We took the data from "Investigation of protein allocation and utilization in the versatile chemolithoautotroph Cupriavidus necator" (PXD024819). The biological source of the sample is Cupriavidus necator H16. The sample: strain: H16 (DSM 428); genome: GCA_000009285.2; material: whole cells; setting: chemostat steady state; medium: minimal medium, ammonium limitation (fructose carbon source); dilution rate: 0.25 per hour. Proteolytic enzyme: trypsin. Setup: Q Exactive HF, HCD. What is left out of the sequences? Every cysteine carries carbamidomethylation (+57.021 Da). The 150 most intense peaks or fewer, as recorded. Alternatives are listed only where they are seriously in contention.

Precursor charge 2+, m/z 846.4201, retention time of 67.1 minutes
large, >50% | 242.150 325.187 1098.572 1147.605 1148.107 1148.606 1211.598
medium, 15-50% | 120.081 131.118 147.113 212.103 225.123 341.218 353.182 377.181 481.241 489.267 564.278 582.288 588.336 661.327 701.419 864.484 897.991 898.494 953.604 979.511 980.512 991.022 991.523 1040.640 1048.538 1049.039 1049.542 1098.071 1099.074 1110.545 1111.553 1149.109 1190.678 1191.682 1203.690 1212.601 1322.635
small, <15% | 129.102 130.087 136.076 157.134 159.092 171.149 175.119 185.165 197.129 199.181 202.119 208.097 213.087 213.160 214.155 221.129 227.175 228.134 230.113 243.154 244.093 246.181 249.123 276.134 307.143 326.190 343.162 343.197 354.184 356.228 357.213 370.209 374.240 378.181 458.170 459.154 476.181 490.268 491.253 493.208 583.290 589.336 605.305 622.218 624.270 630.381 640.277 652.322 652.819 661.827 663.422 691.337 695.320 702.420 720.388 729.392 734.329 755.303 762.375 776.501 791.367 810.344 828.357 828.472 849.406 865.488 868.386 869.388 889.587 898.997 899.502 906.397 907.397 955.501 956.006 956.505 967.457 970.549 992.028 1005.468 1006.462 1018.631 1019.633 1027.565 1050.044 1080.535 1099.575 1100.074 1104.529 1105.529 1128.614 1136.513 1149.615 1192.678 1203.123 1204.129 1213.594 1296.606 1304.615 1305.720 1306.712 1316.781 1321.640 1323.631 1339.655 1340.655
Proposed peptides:
1. (-17.03)-QGAIQTMDYLVDQVK (confidence 99%)
Calculated monoisotopic mass: 1690.8236 Da | Mass error: +1.2 ppm | Backbone bonds with an ion: 11 of 14 | Protein match: Thiol:disulfide interchange protein (H16_A0161, Q0KFA8) | Residues: 193-207 | Order not shown by the fragments: Q1-I4
Peak labels:
129.10	y1-H2O
130.09	y1-NH3
136.08	immonium Y
147.11	y1
212.10	a3
242.15	int GAI
243.15	int GAI 13C
246.18	y2
325.19	a4
326.19	a4 13C
343.16	int VDQ
343.20	int IQT
353.18	b4
354.18	b4 13C
356.23	y3-H2O
357.21	y3-NH3
370.21	int GAIQ
374.24	y3
476.18	int QTMD
481.24	b5
489.27	y4
490.27	y4 13C
491.25	int DYLV
564.28	b6-H2O
582.29	b6
583.29	b6 13C
588.34	y5
589.34	y5 13C
661.33	y11-H2O²⁺
661.83	y11-H2O²⁺ 13C
695.32	b7-H2O
701.42	y6
702.42	y6 13C
810.34	b8-H2O
828.36	b8
864.48	y7
865.49	y7 13C
979.51	y8
980.51	y8 13C
1110.55	y9
1111.55	y9 13C
1211.60	y10
1212.60	y10 13C
1213.59	y10 13C2
1321.64	y11-H2O
1322.64	y11-NH3
1323.63	y11-NH3 13C
1339.66	y11
1340.66	y11 13C
Apparently also in the isolation window: INRPFTVAAGTLTDLVLDFDACK (3+, m/z 846.44): b2 228.13, y2 307.14, y3 378.18, y4 493.21, y5 640.28, y6 755.30, b7 828.47, y7 868.39, y8 967.46, b9 970.55, b10 1027.57, y9 1080.54, b11 1128.61, y11 1296.61